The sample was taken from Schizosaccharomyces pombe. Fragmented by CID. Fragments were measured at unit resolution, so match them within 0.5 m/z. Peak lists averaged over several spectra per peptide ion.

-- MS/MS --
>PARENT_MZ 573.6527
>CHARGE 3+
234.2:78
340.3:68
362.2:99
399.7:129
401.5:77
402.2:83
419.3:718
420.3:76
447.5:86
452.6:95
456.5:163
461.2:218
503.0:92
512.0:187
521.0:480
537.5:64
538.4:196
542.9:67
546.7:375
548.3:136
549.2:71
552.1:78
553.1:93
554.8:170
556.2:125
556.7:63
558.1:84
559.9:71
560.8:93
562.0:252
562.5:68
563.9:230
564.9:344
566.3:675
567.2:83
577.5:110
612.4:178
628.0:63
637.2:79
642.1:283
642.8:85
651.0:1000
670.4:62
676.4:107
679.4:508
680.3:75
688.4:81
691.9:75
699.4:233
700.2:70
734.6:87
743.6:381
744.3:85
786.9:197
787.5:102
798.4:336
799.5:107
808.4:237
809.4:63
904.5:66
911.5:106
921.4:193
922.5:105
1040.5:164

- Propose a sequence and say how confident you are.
  1. KGTLGGNAVLEIFGQSK, 99%

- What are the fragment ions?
  234.2 y2 | 340.3 y6^2 | 362.2 y3 | 399.7 b9^2 | 402.2 y4-NH3 | 419.3 y4 | 420.3 y4 iso1 | 447.5 b10-H2O^2 | 456.5 b10^2 | 461.2 y8^2 | 512.0 b11-H2O^2 | 521.0 b11^2 | 546.7 y10^2 | 548.3 y5-H2O | 566.3 y5 | 567.2 y5 iso1 | 577.5 b12^2 | 642.1 b13-H2O^2 | 651.0 b13^2 | 670.4 b14-H2O^2 | 679.4 y6 | 680.3 y6 iso1 | 699.4 b8 | 734.6 b15-H2O^2 | 743.6 b15^2 | 786.9 b16^2 or y16-H2O^2 | 798.4 b9 | 799.5 b9 iso1 | 808.4 y7 | 809.4 y7 iso1 | 904.5 y8-NH3 | 911.5 b10 | 921.4 y8 | 922.5 y8 iso1 | 1040.5 b11

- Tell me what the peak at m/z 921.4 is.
  m/z 921.4 = y8; the last 8 residues (LEIFGQSK), charge 1+.

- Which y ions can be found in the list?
  y2, y3, y4, y5, y6, y7, y8 and y10.

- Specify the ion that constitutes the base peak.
  The signal at m/z 651.0 corresponds to b13^2, namely the first 13 residues (KGTLGGNAVLEIF), charge 2+.